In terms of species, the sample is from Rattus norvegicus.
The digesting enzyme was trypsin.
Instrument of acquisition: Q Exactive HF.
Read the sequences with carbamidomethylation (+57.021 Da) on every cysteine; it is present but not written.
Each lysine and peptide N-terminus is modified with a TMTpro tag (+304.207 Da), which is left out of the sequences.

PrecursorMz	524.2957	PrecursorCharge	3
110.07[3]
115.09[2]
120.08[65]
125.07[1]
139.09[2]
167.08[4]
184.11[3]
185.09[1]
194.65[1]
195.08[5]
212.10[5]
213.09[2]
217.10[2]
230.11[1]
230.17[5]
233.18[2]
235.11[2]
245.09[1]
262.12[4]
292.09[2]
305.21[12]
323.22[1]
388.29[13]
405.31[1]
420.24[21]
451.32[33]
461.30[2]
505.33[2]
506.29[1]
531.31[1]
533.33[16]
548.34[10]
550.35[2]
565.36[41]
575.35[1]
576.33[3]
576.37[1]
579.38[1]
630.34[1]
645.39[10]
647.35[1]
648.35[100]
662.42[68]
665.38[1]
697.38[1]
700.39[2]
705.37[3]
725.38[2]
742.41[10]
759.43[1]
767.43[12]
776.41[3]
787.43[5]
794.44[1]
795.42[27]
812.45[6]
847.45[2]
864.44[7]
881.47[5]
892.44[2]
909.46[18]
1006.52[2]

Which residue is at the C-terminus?
K = lysine.

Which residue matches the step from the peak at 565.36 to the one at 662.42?
Gap of 97.06 observed, consistent with residue mass 97.05 for proline (P).

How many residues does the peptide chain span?
8 residues in total.

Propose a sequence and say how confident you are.
DLDFNPNK
Match probability: 99%

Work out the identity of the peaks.
451.32 -> y(1) +K | 565.36 -> y(2) +N | 662.42 -> y(3) +P | 420.24 -> b(1) +D | 533.33 -> b(2) +L | 648.35 -> b(3) +D | 795.42 -> b(4) +F | 909.46 -> b(5) +N | 1006.52 -> b(6) +P | 548.34 -> y(2)-17 | 645.39 -> y(3)-17 | 759.43 -> y(4)-17 | 630.34 -> b(3)-18 | 892.44 -> b(5)-17 | 505.33 -> a(2) | 767.43 -> a(4) | 881.47 -> a(5) | 184.11 -> internal NP-28 | 212.10 -> internal NP | 262.12 -> internal FN | 120.08 -> Imm-F | 305.21 -> cleaved tag

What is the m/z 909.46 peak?
For m/z 909.46, the assignment is b(5): the first 5 residues (DLDFN), charge 1+.

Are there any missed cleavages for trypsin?
The peptide contains none.

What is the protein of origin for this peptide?
EARP and GARP complex-interacting protein 1 (Eipr1, Q5PPK9), residues 233 to 240.

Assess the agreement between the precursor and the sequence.
The calculated m/z is 524.2955, so the error is +0.3 ppm.